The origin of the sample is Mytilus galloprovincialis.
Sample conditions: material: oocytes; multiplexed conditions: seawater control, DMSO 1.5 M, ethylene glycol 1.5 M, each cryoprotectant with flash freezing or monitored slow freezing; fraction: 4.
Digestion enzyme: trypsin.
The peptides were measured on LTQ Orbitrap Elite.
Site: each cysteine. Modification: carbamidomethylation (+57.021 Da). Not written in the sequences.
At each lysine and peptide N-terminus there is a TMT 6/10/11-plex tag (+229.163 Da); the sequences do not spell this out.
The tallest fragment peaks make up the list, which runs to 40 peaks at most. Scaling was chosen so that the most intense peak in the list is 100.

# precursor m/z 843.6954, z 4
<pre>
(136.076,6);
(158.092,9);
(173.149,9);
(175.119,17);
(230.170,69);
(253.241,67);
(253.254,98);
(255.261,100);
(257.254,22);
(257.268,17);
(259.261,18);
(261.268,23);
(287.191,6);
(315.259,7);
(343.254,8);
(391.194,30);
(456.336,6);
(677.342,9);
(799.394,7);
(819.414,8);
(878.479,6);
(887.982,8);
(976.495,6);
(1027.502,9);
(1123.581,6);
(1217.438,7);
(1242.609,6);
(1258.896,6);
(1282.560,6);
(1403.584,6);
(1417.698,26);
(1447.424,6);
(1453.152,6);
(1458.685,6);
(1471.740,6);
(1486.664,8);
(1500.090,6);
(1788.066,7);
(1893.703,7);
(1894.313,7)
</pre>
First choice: GFQDKDFGEDKPTESALSLLDSER
Certainty: 0.90
Modifications: only the fixed ones
Elemental formula: C139[13C]12H238N33[15N]3O50
Precursor mass error: +0.7 ppm
Share of listed intensity explained: 27%
Bond coverage: 7 of 23
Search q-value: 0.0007
Source protein: Uncharacterized protein (AM593_04447, A0A3L5TQ45)
Position in protein: 116-139
Marked peaks: 175.119 = y1, 391.194 = y3, 819.414 = y7, 1417.698 = y13, 887.982 = y14^2, 287.191 = b1, 677.342 = b4, 799.394 = b10^2, 158.092 = y1-17, 230.170 = cleaved tag